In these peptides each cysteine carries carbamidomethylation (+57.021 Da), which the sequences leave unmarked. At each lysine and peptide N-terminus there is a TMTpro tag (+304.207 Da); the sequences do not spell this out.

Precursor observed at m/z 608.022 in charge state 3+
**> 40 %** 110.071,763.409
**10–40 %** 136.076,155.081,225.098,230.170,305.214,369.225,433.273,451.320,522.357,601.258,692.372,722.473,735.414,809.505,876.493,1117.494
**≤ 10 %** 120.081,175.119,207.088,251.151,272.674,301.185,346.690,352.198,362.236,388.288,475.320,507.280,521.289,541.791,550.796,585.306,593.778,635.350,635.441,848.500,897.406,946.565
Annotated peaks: 451.32 y1 +K | 522.36 y2 +A | 635.44 y3 +I | 722.47 y4 +S | 809.51 y5 +S | 946.57 y6 +H | 362.24 b1 +G | 475.32 b2 +L | 635.35 b3 +C | 692.37 b4 +G | 763.41 b5 +A | 876.49 b6 +I | 507.28 b7^2 +H | 550.80 b8^2 +S | 541.79 b8-H2O^2 | 585.31 b9-H2O^2 | 735.41 a5 | 848.50 a6 | 207.09 internal HS-H2O | 225.10 internal HS | 251.15 internal IH | 110.07 H immonium | 305.21 whole tag
Sequences that fit:
1) GLCGAIHSSIAK 99%
Formula: C67[13C]14H138N18[15N]4O22S
Theoretical neutral mass: 1821.0428 Da
Intensity explained: 75%
Bond coverage: 11 of 11
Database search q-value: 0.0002
From protein: ATP synthase F(1) complex subunit gamma, mitochondrial (ATP5F1C, P36542)
Protein's organism: Homo sapiens

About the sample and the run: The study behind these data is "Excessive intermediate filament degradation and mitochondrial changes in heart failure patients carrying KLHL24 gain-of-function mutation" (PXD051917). Source species: Homo sapiens. Enzyme used for proteolysis: trypsin. Fragmentation was carried out by HCD, with Orbitrap Exploris 480 as the instrument.